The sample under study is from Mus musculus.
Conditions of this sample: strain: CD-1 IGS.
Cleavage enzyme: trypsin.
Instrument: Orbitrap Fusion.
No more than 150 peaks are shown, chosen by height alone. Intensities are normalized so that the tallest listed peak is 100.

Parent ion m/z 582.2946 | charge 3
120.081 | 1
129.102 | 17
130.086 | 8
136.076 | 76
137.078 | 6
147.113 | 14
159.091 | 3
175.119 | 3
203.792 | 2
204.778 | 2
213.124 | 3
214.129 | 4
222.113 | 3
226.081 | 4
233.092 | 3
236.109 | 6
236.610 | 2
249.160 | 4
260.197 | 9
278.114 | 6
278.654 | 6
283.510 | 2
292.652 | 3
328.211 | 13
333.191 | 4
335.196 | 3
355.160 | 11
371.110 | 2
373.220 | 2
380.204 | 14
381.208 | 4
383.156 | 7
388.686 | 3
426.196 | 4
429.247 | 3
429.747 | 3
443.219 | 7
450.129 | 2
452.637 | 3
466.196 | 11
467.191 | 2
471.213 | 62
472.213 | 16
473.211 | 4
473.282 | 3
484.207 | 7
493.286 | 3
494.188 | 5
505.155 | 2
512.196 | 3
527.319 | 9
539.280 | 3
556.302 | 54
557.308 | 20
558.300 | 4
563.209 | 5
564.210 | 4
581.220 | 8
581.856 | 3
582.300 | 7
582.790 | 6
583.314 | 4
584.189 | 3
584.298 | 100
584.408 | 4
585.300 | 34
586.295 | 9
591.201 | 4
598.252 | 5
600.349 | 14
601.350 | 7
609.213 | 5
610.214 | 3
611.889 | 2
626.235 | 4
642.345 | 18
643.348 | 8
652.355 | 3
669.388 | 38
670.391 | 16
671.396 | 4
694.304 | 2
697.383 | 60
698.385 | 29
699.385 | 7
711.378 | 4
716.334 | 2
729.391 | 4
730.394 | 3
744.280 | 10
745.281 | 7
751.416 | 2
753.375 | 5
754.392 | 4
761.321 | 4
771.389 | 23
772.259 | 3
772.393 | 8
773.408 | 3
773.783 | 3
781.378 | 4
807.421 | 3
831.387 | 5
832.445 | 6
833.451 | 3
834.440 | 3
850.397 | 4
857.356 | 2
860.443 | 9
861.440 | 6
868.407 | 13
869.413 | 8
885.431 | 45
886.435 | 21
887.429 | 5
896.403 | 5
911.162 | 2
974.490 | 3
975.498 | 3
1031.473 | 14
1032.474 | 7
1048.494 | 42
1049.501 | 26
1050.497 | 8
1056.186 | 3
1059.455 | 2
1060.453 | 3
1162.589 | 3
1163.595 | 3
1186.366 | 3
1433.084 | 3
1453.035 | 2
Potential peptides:
1. RGPC(+57.02)IIYNEDN(-17.03)GIIK [0.70]
2. something unlisted [0.30]
Ion assignments: 129.102 y(1)-H2O+; 130.086 y(1)-NH3+; 136.076 imm. Y; 137.078 imm. Y isotope; 147.113 y(1)+; 214.129 b(2)+; 236.109 b(4)++; 236.610 b(4)++ isotope; 260.197 y(2)+; 278.114 internal YN; 292.652 b(5)++; 383.156 internal DN(-17.03)GI; 443.219 y(8)++; 471.213 b(4)+; 472.213 b(4)+ isotope; 527.319 y(5)+; 556.302 a(5)+; 557.308 a(5)+ isotope; 584.298 b(5)+; 585.300 b(5)+ isotope; 642.345 y(6)+; 643.348 y(6)+ isotope; 669.388 a(6)+; 670.391 a(6)+ isotope; 671.396 a(6)+ 2nd isotope; 697.383 b(6)+; 698.385 b(6)+ isotope; 699.385 b(6)+ 2nd isotope; 753.375 y(7)-H2O+; 771.389 y(7)+; 772.393 y(7)+ isotope; 832.445 a(7)+; 833.451 a(7)+ isotope; 860.443 b(7)+; 861.440 b(7)+ isotope; 868.407 y(8)-NH3+; 869.413 y(8)-NH3+ isotope; 885.431 y(8)+; 886.435 y(8)+ isotope; 974.490 b(8)+; 975.498 b(8)+ isotope; 1031.473 y(9)-NH3+; 1032.474 y(9)-NH3+ isotope; 1048.494 y(9)+; 1049.501 y(9)+ isotope; 1050.497 y(9)+ 2nd isotope